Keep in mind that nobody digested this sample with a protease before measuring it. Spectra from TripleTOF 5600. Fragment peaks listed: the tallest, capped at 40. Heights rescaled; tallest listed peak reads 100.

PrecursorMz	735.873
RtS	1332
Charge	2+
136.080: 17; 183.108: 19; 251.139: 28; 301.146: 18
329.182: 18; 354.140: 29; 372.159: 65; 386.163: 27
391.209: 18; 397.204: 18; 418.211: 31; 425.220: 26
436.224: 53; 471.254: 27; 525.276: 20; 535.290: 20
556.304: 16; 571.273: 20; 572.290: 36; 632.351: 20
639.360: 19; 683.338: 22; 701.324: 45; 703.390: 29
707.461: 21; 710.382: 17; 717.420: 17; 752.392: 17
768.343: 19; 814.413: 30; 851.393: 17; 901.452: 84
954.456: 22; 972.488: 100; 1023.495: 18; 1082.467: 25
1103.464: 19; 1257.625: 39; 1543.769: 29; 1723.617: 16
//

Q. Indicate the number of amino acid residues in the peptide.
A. The peptide has 15 residues.

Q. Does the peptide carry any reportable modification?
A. No, none to report.

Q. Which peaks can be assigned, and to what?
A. 972.488: y_9; 901.452: y_8; 372.159: y_3; 701.324: y_6; 1257.625: y_12; 572.290: y_5; 814.413: y_7; 425.220: SIHS internal; 954.456: y_9-H2O

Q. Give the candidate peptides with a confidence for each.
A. GGVDGIASIESIHSE (confidence 0.99)

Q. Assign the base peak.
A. The ion observed at m/z 972.488 is y_9. It represents the last 9 residues (ASIESIHSE), charge 1+.